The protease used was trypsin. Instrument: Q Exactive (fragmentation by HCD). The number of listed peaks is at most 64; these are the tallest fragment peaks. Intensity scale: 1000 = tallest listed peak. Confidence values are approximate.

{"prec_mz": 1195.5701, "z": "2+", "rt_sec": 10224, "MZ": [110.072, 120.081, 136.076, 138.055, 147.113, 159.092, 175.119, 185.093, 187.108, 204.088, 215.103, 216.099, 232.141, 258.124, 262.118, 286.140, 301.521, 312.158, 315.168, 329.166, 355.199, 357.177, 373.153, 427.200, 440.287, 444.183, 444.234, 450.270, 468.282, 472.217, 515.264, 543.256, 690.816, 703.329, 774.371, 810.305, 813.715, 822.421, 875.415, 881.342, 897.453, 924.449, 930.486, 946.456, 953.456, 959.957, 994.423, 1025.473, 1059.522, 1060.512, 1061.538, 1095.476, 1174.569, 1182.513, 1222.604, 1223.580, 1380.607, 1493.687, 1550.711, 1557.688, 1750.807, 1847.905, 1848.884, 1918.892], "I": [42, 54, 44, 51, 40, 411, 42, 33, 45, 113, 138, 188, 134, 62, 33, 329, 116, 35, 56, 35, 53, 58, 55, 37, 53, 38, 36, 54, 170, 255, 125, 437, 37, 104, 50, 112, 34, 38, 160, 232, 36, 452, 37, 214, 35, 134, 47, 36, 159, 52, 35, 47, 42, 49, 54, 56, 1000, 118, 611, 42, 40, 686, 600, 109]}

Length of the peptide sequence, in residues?
It has 23 residues.

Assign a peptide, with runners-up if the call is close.
* DVAWAPSIGLPTSTIASC(+57.02)SQ(+0.98)DGR: 0.90

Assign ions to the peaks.
159.092 is imm. W, 175.119 is y1, 185.093 is internal PS, 187.108 is a2, 215.103 is b2, 232.141 is y2, 258.124 is internal AW, 286.140 is b3, 355.199 is internal PSIG, 468.282 is internal PSIGL, 472.217 is b4, 515.264 is a5, 543.256 is b5, 690.816 is y13++, 810.305 is y7, 822.421 is b8-H2O, 881.342 is y8, 897.453 is b9, 924.449 is y18++, 959.957 is y19++, 994.423 is y9, 1095.476 is y10, 1182.513 is y11, 1380.607 is y13, 1493.687 is y14, 1550.711 is y15, 1750.807 is y17, 1847.905 is y18, 1918.892 is y19

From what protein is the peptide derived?
Protein SEC13 homolog (SEC13, P55735, Homo sapiens), residues 217 to 239; it is shared, with other genes numbering 7.

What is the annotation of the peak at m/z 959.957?
The ion y19++ accounts for m/z 959.957: the last 19 residues (APSIGLPTSTIASCSQDGR), charge 2+.

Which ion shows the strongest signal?
That's y13 at m/z 1380.607, in other words the last 13 residues (PTSTIASCSQDGR), charge 1+.